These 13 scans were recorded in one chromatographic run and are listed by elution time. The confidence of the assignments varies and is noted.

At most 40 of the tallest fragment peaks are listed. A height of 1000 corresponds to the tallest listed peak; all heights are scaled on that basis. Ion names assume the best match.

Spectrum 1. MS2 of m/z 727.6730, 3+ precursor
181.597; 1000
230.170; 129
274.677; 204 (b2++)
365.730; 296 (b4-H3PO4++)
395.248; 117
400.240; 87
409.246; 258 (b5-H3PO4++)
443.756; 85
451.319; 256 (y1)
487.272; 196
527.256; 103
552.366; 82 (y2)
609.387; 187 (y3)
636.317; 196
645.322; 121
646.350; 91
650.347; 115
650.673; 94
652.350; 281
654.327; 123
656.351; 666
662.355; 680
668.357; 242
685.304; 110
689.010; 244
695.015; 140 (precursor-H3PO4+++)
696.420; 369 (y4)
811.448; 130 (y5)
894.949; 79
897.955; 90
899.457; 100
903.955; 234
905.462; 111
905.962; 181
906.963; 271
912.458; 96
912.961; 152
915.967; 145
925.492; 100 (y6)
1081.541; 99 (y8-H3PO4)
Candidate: [TMTpro]-SRLS[Phospho]SSSS[Phospho]NDSGTK[TMTpro] (weak, 40%); or [TMTpro]-SRLS[Phospho]SSS[Phospho]SNDSGTK[TMTpro] (very weak, 25%); or [TMTpro]-SRLS[Phospho]SS[Phospho]SSNDSGTK[TMTpro] (very weak, 10%); or [TMTpro]-S[Phospho]RLSSSSS[Phospho]NDSGTK[TMTpro] (very weak, 5%)
Too few site-determining ions to place the modification firmly.

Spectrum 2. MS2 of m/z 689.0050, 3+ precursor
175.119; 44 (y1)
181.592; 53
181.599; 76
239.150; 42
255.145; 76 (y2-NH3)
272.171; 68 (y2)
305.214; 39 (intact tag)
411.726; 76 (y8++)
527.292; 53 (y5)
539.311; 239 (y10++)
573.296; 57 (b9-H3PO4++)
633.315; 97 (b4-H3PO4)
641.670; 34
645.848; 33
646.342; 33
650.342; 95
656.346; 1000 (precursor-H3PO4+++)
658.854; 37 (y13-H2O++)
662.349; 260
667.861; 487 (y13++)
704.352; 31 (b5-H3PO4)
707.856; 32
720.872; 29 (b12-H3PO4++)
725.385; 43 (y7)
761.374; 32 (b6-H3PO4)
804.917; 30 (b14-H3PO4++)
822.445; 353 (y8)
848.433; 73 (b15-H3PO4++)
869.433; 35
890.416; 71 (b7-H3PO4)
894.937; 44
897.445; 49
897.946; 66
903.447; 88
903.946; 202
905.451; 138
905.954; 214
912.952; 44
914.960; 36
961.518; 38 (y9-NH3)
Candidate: [TMTpro]-S[Phospho]GSDAGEVRPPTPASPR (weak, 60%); or [TMTpro]-SGS[Phospho]DAGEVRPPTPASPR (very weak, 35%)
Too few site-determining ions to place the modification firmly.

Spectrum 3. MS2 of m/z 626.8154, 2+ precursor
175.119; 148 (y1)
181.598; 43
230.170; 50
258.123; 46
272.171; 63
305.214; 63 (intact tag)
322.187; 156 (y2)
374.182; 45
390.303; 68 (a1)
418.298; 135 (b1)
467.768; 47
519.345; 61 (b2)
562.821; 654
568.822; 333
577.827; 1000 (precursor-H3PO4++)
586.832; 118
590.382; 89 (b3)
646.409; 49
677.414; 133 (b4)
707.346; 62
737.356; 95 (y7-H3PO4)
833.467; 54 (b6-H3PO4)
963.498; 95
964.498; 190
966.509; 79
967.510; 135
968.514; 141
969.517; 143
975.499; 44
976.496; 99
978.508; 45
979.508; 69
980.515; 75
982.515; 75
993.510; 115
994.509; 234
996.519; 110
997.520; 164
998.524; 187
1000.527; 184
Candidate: [TMTpro]-ITASSS[Phospho]FR (moderate, 70%); or [TMTpro]-ITASS[Phospho]SFR (very weak, 30%)
Too few site-determining ions to place the modification firmly.

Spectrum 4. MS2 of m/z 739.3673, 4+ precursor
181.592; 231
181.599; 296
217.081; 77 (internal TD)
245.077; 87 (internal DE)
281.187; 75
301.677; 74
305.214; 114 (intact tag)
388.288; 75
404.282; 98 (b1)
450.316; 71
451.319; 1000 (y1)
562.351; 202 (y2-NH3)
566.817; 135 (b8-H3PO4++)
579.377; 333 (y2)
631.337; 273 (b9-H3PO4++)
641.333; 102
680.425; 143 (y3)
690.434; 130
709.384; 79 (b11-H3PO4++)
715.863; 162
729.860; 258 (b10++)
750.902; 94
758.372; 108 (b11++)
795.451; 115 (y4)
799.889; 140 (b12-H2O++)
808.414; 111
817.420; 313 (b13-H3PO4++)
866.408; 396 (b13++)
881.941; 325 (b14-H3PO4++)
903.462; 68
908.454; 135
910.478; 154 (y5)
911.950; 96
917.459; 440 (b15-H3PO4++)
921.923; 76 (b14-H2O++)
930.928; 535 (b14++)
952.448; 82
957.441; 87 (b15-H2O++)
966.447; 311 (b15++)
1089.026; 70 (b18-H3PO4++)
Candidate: [TMTpro]-VITSDRSS[Phospho]EVGTDEALDDTQK[TMTpro] (very weak, 35%); or [TMTpro]-VITS[Phospho]DRSSEVGTDEALDDTQK[TMTpro] (very weak, 25%); or [TMTpro]-VITSDRS[Phospho]SEVGTDEALDDTQK[TMTpro] (very weak, 20%); or [TMTpro]-VIT[Phospho]SDRSSEVGTDEALDDTQK[TMTpro] (very weak, 20%)
Too few site-determining ions to place the modification firmly.

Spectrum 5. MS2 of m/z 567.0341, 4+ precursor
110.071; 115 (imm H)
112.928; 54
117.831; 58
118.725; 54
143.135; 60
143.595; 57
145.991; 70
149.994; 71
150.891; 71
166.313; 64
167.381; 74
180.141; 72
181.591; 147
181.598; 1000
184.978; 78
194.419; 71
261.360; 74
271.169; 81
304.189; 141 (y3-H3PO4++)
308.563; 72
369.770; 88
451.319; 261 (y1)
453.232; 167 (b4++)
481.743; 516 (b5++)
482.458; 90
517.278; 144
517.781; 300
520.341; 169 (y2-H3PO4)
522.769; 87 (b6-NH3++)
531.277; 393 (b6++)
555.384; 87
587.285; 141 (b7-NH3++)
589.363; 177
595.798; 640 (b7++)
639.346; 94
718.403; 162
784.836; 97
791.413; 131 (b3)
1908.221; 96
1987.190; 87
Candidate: [TMTpro]-WYHNGVELQESS[Phospho]K[TMTpro] (strong, 95%)
PTMs: a TMTpro tag on the N-terminus, phosphorylation on S12 and a TMTpro tag on K13
Calculated mass: 2264.1124 Da
Mass error: -2.2 ppm

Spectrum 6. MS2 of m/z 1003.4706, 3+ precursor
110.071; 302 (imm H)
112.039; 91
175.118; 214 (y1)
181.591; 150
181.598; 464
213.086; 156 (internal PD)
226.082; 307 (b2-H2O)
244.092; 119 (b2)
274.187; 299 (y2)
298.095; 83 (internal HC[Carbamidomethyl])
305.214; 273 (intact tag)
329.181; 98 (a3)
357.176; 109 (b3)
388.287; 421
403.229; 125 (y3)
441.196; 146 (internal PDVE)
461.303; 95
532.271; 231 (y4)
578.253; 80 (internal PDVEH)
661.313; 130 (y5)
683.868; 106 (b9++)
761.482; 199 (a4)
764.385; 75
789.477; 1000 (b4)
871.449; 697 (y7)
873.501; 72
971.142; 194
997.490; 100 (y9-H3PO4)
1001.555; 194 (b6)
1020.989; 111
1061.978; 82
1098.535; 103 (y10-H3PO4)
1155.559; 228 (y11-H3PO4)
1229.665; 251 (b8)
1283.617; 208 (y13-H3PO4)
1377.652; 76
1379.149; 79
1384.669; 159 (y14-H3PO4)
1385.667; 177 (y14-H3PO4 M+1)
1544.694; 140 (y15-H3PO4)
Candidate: [Acetyl]-SNLK[TMTpro]PDVEHC[Carbamidomethyl]TGAGTGS[Phospho]PLEEEVR (very strong, 98%)
PTMs: acetylation on the N-terminus, a TMTpro tag on K4, carbamidomethylation on C10 and phosphorylation on S17
Calculated mass: 3007.3919 Da
Mass error: -0.6 ppm

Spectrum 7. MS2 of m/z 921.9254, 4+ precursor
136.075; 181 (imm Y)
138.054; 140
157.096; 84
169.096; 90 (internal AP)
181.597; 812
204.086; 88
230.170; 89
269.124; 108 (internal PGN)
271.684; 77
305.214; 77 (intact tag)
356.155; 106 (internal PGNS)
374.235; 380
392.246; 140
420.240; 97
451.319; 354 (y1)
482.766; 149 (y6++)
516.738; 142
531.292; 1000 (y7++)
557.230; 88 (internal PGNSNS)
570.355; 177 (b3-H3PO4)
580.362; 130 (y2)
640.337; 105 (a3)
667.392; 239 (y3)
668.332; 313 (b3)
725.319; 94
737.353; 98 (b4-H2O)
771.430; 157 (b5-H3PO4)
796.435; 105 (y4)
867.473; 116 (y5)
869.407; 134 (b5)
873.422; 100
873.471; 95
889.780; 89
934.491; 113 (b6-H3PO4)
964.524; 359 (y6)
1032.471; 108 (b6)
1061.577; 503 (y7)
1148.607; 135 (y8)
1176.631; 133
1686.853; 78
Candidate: [TMTpro]-S[Phospho]PVSNYSEC[Carbamidomethyl]DAPGNSNSSVSISPPAESEK[TMTpro] (strong, 90%)
PTMs: a TMTpro tag on the N-terminus, phosphorylation on S1, carbamidomethylation on C9 and a TMTpro tag on K29
Calculated mass: 3683.6795 Da
Mass error: -1.9 ppm

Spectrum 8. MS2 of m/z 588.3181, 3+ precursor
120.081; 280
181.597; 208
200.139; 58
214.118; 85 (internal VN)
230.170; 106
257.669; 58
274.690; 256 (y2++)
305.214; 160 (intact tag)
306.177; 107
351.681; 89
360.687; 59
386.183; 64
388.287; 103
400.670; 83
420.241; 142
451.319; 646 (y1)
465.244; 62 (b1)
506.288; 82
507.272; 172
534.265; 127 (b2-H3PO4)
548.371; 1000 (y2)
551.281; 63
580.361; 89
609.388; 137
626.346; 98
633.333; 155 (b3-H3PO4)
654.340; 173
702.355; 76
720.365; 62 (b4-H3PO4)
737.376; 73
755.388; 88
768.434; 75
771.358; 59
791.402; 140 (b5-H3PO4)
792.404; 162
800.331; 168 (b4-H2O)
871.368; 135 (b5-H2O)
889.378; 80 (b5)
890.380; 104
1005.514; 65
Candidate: [TMTpro]-C[Carbamidomethyl]S[Phospho]VSAVNLPK[TMTpro] (very strong, 99%)
PTMs: a TMTpro tag on the N-terminus, carbamidomethylation on C1, phosphorylation on S2 and a TMTpro tag on K10
Calculated mass: 1761.9346 Da
Mass error: -1.2 ppm

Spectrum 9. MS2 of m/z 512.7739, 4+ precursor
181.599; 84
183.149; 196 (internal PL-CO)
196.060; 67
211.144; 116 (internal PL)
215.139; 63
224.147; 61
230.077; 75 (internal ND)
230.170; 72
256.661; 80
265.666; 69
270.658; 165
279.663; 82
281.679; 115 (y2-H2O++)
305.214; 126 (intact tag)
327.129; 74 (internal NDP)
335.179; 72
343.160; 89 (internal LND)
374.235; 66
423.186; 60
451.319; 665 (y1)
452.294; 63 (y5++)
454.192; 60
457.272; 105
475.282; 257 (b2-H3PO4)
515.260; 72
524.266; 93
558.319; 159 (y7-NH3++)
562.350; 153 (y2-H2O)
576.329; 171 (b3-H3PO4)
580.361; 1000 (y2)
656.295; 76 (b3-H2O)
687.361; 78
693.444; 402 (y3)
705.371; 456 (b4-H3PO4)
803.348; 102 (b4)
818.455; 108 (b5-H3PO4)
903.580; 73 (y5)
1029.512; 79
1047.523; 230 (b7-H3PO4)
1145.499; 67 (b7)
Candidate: [TMTpro]-S[Phospho]TTELNDPLIEK[TMTpro] (strong, 90%); or [TMTpro]-ST[Phospho]TELNDPLIEK[TMTpro] (very weak, 5%)
Too few site-determining ions to place the modification firmly.
PTMs: a TMTpro tag on the N-terminus, phosphorylation on S1 and a TMTpro tag on K12
Calculated mass: 2047.0735 Da
Mass error: -3.4 ppm

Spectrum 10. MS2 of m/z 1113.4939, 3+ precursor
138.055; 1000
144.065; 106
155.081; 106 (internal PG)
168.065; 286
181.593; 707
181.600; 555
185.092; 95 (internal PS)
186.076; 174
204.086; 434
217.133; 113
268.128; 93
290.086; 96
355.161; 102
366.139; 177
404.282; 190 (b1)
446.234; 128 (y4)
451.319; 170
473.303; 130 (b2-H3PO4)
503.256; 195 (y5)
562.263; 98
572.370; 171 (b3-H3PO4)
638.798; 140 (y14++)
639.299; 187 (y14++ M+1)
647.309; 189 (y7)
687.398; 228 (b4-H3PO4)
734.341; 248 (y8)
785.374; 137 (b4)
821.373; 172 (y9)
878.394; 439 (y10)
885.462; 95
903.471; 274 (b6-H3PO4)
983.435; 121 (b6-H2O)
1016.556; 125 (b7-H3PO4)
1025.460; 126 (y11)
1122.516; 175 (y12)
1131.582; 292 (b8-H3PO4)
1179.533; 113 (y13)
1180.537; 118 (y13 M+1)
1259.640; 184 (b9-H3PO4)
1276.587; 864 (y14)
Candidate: [TMTpro]-VS[Phospho]VDSELDQPSTSMSDPGPFGSSGSGPSSR (very strong, 99%)
PTMs: a TMTpro tag on the N-terminus and phosphorylation on S2
Calculated mass: 3337.4618 Da
Mass error: -0.6 ppm

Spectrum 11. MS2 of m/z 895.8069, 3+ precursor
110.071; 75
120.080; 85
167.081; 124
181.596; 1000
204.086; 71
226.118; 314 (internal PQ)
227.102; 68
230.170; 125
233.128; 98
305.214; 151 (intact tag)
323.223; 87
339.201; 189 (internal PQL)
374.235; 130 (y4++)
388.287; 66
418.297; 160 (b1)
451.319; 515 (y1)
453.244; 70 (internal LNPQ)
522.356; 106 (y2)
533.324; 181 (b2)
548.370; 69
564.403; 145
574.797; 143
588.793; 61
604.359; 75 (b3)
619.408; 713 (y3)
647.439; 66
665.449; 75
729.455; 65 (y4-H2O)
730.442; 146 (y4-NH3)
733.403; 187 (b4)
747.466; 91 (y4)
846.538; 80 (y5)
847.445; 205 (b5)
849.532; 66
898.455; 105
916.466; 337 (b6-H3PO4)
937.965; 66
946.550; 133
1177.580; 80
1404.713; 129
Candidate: [TMTpro]-IDAENS[Phospho]PYLNPQLVQPAK[TMTpro] (very strong, 99%)
PTMs: a TMTpro tag on the N-terminus, phosphorylation on S6 and a TMTpro tag on K18
Calculated mass: 2684.4072 Da
Mass error: -3.1 ppm

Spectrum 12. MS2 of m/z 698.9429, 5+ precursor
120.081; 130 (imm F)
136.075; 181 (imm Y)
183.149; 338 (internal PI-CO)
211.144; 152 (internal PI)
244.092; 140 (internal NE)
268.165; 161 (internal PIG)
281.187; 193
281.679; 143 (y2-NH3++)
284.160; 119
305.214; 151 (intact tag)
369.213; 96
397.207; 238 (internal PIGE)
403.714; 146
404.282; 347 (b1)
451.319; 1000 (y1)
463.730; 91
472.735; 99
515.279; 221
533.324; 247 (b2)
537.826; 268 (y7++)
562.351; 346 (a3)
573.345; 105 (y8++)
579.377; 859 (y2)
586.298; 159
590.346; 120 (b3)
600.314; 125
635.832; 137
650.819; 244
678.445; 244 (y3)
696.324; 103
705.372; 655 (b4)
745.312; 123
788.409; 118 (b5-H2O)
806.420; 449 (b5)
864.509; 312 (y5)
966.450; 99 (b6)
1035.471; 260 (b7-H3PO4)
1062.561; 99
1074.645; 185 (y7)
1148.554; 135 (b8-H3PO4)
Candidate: [TMTpro]-VEGDTC[Carbamidomethyl]S[Phospho]LNEFSITGSTYAPIGEVQK[TMTpro] (very strong, 98%)
PTMs: a TMTpro tag on the N-terminus, carbamidomethylation on C6, phosphorylation on S7 and a TMTpro tag on K26
Calculated mass: 3489.6872 Da
Mass error: -2.6 ppm

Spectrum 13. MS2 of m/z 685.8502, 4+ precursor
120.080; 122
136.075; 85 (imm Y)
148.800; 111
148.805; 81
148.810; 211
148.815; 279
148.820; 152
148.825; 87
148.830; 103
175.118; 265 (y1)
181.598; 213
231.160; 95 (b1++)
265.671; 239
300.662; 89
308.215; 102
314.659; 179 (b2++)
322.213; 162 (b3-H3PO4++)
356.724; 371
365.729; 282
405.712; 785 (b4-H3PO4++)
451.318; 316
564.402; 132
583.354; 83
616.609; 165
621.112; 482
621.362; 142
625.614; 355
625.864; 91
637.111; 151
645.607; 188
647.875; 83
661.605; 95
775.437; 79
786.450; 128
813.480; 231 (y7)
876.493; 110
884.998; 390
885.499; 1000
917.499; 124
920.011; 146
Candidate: [TMTpro]-RS[Phospho]LS[Phospho]PTYIELM[Oxidation]RPVSELIR (moderate, 80%); or [TMTpro]-RS[Phospho]LSPTY[Phospho]IELM[Oxidation]RPVSELIR (very weak, 5%)
Too few site-determining ions to place the modification firmly.

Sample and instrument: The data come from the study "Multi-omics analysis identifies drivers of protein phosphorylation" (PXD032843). Source species: Mus musculus. Enzyme: trypsin. Frag. method: HCD.